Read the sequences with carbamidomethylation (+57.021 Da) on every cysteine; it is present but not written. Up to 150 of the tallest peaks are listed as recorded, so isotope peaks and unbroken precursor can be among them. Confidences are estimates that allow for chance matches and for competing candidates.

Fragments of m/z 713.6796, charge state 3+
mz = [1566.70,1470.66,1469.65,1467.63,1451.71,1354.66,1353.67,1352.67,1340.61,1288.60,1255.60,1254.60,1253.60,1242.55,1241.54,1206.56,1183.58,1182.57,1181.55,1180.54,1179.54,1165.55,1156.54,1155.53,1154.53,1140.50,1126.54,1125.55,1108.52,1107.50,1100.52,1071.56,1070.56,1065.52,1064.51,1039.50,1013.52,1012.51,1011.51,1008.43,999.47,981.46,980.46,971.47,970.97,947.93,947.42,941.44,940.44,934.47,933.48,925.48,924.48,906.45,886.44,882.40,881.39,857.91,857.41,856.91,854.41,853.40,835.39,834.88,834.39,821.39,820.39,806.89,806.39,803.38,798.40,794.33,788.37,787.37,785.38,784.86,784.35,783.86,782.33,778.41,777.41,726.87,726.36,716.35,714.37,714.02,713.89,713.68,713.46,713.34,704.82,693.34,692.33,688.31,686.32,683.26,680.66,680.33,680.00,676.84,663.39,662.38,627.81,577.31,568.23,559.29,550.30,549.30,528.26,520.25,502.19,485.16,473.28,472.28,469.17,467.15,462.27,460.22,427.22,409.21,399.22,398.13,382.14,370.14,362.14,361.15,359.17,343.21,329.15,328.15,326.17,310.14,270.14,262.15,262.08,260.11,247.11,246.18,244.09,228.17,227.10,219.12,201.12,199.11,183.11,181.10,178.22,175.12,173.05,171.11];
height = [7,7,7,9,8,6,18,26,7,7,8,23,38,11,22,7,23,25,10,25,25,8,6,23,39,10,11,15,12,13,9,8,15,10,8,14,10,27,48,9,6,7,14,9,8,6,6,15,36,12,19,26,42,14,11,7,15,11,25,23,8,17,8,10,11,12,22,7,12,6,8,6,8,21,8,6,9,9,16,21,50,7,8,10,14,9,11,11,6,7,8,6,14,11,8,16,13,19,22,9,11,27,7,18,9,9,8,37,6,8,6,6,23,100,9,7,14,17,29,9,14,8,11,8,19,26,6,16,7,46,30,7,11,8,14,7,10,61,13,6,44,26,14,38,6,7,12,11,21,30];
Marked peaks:
246.18	y2
472.28	y4
716.35	y6
853.40	y7
940.44	y8
1039.50	y9
520.25	y9²⁺
1154.53	y10
1253.60	y11
1352.67	y12
676.84	y12²⁺
726.36	y13²⁺
806.39	y14²⁺
856.91	y15²⁺
906.45	y16²⁺
970.97	y17²⁺
680.00	y18³⁺
199.11	b2
328.15	b3
427.22	b4
528.26	b5
688.31	b6
787.37	b7
886.44	b8
1100.52	b10
834.39	b15²⁺
947.42	b17²⁺
228.17	y2-H2O
181.10	b2-H2O
310.14	b3-H2O
409.21	b4-H2O
171.11	a2
399.22	a4
713.68	precursor³⁺
326.17	internal PEV
359.17	internal CVV
361.15	internal VTC
382.14	internal HED
460.22	internal VTCV
469.17	internal SHED
686.32	internal PEVTCV
329.15	b3 iso1
473.28	y4 iso1
680.33	y18³⁺ iso1
680.66	y18³⁺ iso2
714.02	precursor³⁺ iso1
788.37	b7 iso1
806.89	y14²⁺ iso1
834.88	b15²⁺ iso1
854.41	y7 iso1
857.41	y15²⁺ iso1
857.91	y15²⁺ iso2
941.44	y8 iso1
947.93	b17²⁺ iso1
971.47	y17²⁺ iso1
1155.53	y10 iso1
1156.54	y10 iso2
1254.60	y11 iso1
1255.60	y11 iso2
1353.67	y12 iso1
Best match: TPEVTCVVVDVSHEDPEVK, high, 99%
Formula: C91H147N23O34S | Monoisotopic mass: 2138.0202 Da | Precursor error: -1.5 ppm | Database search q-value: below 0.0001 | Residues the ladder does not order: E14-D15, P16-E17, V18-K19

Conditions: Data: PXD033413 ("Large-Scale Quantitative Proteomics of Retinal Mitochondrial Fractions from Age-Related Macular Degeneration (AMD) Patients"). The sample is from Homo sapiens. The proteins were cleaved with trypsin. What were the spectra measured on? Orbitrap Fusion Lumos.